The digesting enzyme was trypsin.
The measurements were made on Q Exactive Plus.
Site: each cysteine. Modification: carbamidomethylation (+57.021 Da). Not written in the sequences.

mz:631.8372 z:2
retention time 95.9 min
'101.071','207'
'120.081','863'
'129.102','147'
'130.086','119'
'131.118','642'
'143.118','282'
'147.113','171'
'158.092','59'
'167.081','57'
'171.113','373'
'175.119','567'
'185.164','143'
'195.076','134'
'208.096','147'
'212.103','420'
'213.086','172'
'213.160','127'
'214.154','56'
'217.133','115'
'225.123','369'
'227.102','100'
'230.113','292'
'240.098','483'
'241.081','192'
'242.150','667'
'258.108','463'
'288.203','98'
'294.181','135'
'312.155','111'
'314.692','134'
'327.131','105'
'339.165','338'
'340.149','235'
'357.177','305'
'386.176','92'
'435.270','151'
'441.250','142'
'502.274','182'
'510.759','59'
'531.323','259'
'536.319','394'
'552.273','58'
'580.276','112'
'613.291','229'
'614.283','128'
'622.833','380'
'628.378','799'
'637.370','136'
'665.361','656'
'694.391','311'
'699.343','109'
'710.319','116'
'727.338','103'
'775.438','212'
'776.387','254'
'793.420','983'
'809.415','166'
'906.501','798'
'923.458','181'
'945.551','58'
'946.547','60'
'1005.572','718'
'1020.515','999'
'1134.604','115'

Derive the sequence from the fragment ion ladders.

Precursor m/z 631.8372, charge 2+, neutral mass 1261.660 Da.

The y series is read from the C-terminus and starts from water plus a proton (19.018):
y1 175.119: +156.101 = R
y2 288.203: +113.084 = L/I
y3 435.270: +147.067 = F
y4 536.319: +101.049 = T
y5 665.361: +129.042 = E
y6 793.420: +128.059 = Q
y7 906.501: +113.081 = L/I
y8 1005.572: +99.071 = V
y9 1134.604: +129.032 = E
The last y ion falls 128.06 short of MH+, which corresponds to Q

Beginning at a proton (1.007), read the b ions from the N-terminus:
b2 258.108: +257.101 = possibly A + W, or C(+57.02) + P, or E + Q (order not shown)
b3 357.177: +99.069 = V

With a calculated mass of 1261.667 Da, QEVLQETFIR is the matched peptide. Note that the steps do not separate L from I.

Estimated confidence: fairly high, 90%
Fragment assignments: 101.07 is a1 | 120.08 is imm(F) | 158.09 is y1-NH3 | 175.12 is y1 | 185.16 is internal-VL-CO | 213.16 is internal-VL | 214.15 is internal-LQ-CO | 230.11 is a2 | 240.10 is b2-H2O | 241.08 is b2-NH3 | 242.15 is internal-LQ | 258.11 is b2 | 288.20 is y2 | 339.17 is b3-H2O | 340.15 is b3-NH3 | 357.18 is b3 | 435.27 is y3 | 536.32 is y4 | 622.83 is p-H2O(2+) | 665.36 is y5 | 776.39 is y6-NH3 | 793.42 is y6 | 906.50 is y7 | 1005.57 is y8 | 1134.60 is y9